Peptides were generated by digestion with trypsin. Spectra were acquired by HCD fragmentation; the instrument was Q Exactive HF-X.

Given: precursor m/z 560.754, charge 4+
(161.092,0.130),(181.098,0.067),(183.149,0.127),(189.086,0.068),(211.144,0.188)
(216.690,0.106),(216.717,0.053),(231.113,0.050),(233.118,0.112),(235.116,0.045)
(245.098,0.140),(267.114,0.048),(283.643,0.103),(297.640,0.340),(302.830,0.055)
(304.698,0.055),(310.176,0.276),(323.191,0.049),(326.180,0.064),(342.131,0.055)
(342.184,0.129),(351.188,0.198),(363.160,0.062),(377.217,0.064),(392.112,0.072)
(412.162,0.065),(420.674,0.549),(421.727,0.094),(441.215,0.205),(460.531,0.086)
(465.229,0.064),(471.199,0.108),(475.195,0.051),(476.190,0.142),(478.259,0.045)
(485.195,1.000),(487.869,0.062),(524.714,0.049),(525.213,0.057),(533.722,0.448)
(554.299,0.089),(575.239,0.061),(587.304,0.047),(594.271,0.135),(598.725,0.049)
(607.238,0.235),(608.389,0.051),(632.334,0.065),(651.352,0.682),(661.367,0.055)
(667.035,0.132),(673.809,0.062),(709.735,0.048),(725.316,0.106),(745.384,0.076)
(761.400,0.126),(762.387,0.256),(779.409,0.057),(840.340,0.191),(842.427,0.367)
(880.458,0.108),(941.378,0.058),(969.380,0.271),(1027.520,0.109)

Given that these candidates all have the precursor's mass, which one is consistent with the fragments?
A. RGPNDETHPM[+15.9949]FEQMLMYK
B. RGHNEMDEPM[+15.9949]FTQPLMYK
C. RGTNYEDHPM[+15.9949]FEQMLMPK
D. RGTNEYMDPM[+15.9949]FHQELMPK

RGHNEMDEPM[+15.9949]FTQPLMYK, choice B.

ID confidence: very high, 99%
Labelled peaks:
y2 +YK: 310.176
y3 +M: 441.215
y4 +L: 554.299
y5 +P: 651.352
y5++: 326.180
y6 +Q: 779.409
y7 +T: 880.458
y8 +F: 1027.520
b3 +RGH: 351.188
b4 +N: 465.229
b4++: 233.118
b5 +E: 594.271
b5++: 297.640
b6 +M: 725.316
b6++: 363.160
b7 +D: 840.340
b7++: 420.674
b8 +E: 969.380
b8++: 485.195
b9++ +P: 533.722
b10++ +M[+15.9949]: 607.238
b12+++ +FT: 487.869
y6-NH3: 762.387
b7-NH3++: 412.162
b8-H2O++: 476.190
b9-H2O++: 524.714
b9-NH3++: 525.213
b10-NH3++: 598.725
a3: 323.191
int. PL-CO: 183.149
int. PL: 211.144
int. DEP: 342.131
int. PLM: 342.184